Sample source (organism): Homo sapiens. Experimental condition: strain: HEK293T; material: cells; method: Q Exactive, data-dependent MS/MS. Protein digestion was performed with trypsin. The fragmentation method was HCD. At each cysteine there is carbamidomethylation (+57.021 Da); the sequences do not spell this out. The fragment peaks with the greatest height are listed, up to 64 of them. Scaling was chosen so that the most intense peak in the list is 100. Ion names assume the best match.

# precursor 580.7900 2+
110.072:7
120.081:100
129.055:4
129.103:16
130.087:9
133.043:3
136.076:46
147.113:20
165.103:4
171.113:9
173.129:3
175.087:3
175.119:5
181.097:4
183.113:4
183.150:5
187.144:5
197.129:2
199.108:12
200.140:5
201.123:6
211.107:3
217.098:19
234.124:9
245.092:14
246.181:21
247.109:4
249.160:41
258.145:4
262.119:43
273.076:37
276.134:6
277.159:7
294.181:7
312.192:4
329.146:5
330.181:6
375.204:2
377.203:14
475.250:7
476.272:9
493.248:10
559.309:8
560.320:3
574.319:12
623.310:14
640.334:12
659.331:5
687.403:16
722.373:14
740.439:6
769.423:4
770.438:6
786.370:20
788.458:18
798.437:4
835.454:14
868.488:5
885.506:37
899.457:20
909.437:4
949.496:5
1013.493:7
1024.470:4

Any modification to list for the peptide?
Yes. The peptide carries the following: oxidation on M5.

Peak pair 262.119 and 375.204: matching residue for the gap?
The distance between the peaks is 113.085, which fits the residue mass of leucine or isoleucine (L/I), 113.084.

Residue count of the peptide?
A total of 9 residues.

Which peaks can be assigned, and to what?
120.081 imm F | 129.103 y1-H2O | 130.087 y1-NH3 | 136.076 imm Y | 147.113 y1 | 173.129 internal-VT-CO | 183.113 internal-VT-H2O | 201.123 internal-VT | 234.124 a2 | 245.092 b2-NH3 | 247.109 internal-M[+15.9949]V | 258.145 y2-H2O | 262.119 b2 | 375.204 b3 | 377.203 y3 | 476.272 y4 | 559.309 y5-CH4SO | 623.310 y5 | 722.373 y6-CH4SO | 786.370 y6 | 835.454 y7-CH4SO | 899.457 y7 | 949.496 y8-CH4SO | 1013.493 y8

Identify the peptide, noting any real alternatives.
  FNLYM[+15.9949]VTEK	0.99
Likely co-fragmented peptide: YLPTIVNDVK (2+, m/z 581.33): 246.181 y2 | 475.250 y4 | 574.319 y5 | 687.403 y6 | 788.458 y7 | 885.506 y8